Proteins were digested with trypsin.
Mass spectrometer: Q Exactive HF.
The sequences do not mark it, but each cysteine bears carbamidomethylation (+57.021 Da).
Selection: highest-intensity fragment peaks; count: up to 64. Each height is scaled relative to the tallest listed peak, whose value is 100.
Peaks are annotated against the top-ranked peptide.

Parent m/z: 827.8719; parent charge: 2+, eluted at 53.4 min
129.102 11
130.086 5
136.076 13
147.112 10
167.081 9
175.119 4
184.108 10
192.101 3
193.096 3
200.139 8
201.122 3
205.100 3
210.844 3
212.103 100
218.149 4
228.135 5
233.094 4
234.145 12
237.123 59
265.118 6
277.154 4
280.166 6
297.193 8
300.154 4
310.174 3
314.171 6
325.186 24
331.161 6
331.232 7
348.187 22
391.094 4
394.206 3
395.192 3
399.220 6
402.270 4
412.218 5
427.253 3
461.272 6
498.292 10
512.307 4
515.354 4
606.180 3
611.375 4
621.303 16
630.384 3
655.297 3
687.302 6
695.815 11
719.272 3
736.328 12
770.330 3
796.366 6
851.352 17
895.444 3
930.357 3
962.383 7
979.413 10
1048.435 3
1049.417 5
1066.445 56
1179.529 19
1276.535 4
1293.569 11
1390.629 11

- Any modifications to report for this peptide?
  No modifications to list.

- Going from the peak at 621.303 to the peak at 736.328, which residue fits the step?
  That is a gap of 115.025, so it matches aspartate (D) (residue mass 115.027).

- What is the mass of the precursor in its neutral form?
  The value is 1653.729 Da, the product of (m/z − 1.00728) and 2.

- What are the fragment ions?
  129.10: y1-18
130.09: y1-17
136.08: immonium Y
147.11: y1
184.11: PN-28 internal
200.14: NI-28 internal
201.12: IS internal
212.10: PN internal
228.14: NI internal
234.15: y2
237.12: a2
265.12: b2
325.19: PNI internal
331.16: y3-17
348.19: y3
391.09: DDC internal
412.22: PNIS internal
461.27: y4
621.30: y5
687.30: y12-17^2+
695.82: y12^2+
736.33: y6
851.35: y7
962.38: y8-17
979.41: y8
1048.44: y9-18
1049.42: y9-17
1066.45: y9
1179.53: y10
1276.54: y11-17
1293.57: y11
1390.63: y12

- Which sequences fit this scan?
  - TYPNISQDDCINSK - 99%

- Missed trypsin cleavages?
  No site was missed.

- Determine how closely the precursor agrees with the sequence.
  The computed m/z is 827.8725; the error is therefore -0.7 ppm.

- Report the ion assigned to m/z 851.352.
  Peak at m/z 851.352, assigned y7: the last 7 residues (DDCINSK), charge 1+.